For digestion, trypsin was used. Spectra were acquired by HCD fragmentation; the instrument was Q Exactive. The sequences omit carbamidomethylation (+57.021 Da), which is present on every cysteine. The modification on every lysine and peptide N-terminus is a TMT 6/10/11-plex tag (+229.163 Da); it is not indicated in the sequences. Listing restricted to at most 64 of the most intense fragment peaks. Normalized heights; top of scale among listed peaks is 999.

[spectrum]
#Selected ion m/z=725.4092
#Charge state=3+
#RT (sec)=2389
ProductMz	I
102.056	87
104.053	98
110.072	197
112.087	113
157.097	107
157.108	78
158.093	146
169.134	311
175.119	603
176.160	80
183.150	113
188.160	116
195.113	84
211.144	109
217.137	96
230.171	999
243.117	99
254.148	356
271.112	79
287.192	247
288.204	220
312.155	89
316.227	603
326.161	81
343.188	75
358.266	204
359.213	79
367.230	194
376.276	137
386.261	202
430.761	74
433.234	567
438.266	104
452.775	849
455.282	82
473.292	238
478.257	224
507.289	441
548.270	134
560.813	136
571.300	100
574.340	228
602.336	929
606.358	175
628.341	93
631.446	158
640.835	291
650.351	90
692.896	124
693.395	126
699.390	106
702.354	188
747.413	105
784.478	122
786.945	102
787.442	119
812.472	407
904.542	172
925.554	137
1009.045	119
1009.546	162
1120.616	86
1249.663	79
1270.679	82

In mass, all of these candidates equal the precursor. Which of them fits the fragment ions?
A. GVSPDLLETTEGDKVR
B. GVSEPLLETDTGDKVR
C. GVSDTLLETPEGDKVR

It's B: GVSEPLLETDTGDKVR. Matched b and y ions: 6 for A, 17 for B and 6 for C.

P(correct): 99%
Annotation: imm(E) 102.056; imm(R-NH3) 112.087; y1-H2O 157.108; y1-NH3 158.093; y1 175.119; internal PL-CO 183.150; internal PL 211.144; intact tag 230.171; b1 287.192; y3++ 316.227; a2 358.266; b2 386.261; y6++ 452.775; b3-H2O 455.282; b3 473.292; y8++ 560.813; a4 574.340; b4 602.336; y3 631.446; b5 699.390; a6 784.478; y12++ 786.945; y12++ iso1 787.442; b6 812.472; y6 904.542; b7 925.554; y8 1120.616; y9 1249.663; b10 1270.679